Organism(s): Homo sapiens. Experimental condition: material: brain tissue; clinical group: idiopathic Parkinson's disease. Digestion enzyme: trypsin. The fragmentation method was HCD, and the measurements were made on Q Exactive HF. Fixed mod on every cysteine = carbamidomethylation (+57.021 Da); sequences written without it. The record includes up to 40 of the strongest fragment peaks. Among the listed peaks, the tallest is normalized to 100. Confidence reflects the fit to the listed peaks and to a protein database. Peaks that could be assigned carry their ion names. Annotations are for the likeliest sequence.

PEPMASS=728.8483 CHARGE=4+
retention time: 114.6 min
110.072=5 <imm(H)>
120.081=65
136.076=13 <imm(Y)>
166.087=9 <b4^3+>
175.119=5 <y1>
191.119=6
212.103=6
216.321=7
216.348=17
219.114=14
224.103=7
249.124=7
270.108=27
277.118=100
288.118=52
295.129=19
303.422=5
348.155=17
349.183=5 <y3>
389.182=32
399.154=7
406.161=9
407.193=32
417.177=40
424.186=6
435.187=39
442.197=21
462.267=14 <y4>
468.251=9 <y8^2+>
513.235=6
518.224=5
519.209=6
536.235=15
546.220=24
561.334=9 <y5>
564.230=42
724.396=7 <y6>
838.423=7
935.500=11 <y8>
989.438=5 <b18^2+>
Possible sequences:
  EHKTDLNPDNLQGGDDLDPNYVLSSR, probability 90%
Modifications: none
Formula: C122H190N36O47
Calculated monoisotopic mass: 2911.3584 Da
Precursor mass error: +2.0 ppm
Explained intensity: 12%
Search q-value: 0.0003
Protein match: Creatine kinase B-type (CKB, P12277)
Taxon: Homo sapiens
Order not shown by the fragments: E1-T4, D5-D18, P19-N20